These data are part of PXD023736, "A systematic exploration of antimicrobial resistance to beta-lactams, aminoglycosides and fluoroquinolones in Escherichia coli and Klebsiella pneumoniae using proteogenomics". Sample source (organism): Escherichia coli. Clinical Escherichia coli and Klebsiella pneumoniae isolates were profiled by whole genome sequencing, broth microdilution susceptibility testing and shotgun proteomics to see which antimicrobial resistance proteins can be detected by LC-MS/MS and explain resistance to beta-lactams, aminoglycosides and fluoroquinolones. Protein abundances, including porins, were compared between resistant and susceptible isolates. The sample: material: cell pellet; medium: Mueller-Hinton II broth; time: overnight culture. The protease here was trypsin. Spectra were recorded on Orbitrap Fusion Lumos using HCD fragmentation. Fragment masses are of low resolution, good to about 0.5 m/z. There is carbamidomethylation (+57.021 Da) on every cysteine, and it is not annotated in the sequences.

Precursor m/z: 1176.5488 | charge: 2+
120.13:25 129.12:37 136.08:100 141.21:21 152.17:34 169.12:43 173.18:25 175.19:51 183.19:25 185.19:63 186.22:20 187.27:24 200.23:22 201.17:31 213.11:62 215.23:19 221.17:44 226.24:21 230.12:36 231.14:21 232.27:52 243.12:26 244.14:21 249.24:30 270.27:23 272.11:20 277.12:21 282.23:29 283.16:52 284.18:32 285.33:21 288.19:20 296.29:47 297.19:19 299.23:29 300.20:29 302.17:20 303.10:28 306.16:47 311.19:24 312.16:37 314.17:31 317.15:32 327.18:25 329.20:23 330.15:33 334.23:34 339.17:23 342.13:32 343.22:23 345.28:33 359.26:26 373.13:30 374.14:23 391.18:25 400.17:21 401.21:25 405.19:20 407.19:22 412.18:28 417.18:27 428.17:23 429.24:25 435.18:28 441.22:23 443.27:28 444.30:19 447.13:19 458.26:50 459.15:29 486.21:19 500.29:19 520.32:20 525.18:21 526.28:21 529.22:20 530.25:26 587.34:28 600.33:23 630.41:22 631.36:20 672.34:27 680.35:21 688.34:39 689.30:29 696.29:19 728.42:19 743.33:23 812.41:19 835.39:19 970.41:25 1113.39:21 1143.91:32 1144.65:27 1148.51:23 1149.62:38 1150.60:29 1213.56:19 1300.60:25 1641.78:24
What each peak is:
120.13: imm(F)
175.19: y1
185.19: a2
213.11: b2
232.27: y2
296.29: b3-H2O
314.17: b3
327.18: y3-H2O
345.28: y3
441.22: y4-NH3
443.27: b4-H2O
458.26: y4
500.29: b5-H2O
587.34: y5
688.34: y6
835.39: y7
970.41: b9-H2O
1300.60: b13-H2O
Proposed peptides:
- LVTFGEPDESGGEQAM[+15.9949]TELLGR | probable
Modified residues: oxidation on M16 | Molecular formula: C99H158N26O38S | Monoisotopic mass: 2351.0951 Da | Precursor mass error: -5.1 ppm | Bonds covered: 9 of 21 | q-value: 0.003 | From protein: HTH-type transcriptional regulator GalR (galR, P03024) | Location: 213-234 | Species: Escherichia coli | Observed mass: 2351.083 Da